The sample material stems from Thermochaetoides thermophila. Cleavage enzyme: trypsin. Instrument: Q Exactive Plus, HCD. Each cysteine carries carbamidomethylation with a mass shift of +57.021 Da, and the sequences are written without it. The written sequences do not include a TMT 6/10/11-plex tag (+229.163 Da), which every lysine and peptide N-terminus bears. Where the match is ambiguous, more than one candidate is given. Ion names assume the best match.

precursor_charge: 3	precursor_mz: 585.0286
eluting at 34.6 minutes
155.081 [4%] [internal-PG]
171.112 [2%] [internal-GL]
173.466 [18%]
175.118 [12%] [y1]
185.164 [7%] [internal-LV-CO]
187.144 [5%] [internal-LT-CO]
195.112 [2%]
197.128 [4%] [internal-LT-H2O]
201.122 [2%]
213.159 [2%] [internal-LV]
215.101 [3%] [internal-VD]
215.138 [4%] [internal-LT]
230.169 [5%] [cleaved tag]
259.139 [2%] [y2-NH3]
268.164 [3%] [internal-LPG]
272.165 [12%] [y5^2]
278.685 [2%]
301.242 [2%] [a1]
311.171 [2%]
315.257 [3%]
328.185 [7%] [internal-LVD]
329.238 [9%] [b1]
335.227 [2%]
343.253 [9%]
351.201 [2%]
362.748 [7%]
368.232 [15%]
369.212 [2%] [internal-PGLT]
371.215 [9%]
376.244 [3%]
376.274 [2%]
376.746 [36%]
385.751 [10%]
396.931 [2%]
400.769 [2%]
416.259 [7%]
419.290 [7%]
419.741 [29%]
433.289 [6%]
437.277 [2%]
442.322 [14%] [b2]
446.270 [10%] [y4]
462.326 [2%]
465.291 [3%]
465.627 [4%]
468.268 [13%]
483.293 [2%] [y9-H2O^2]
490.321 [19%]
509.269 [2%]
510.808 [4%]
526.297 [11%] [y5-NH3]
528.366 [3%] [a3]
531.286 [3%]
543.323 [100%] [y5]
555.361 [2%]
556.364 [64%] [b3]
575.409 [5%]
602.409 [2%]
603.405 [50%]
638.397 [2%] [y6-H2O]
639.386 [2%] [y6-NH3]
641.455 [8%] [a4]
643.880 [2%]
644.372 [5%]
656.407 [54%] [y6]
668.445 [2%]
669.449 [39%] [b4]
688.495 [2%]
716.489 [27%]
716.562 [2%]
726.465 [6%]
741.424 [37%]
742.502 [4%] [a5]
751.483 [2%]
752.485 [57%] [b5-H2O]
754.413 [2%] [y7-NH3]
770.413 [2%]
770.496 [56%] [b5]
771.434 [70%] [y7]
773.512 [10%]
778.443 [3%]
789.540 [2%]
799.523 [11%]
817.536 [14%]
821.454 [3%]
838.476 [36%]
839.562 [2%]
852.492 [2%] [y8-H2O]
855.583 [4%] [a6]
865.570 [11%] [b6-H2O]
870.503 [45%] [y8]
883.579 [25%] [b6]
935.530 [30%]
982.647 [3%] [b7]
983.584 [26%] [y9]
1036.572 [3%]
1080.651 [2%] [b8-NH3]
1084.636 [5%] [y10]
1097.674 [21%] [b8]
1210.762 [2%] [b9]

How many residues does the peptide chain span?
It has 14 residues.

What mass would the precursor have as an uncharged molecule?
Multiplying (m/z − 1.00728) by 3 gives a neutral mass of 1752.064 Da.

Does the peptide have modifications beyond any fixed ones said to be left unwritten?
No modification to report.

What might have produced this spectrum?
VLNLTLVDLPGLTR (prob. 99%)

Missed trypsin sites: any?
None were missed.

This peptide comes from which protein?
Vacuolar protein sorting-associated protein 1 (CTHT_0061810, G0SFF0, Chaetomium thermophilum), residues 163 to 176.

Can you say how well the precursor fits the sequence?
With a calculated m/z of 585.0310, the error comes to -4.1 ppm.

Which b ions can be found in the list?
b1, b2, b3, b4, b5, b6, b7, b8 and b9.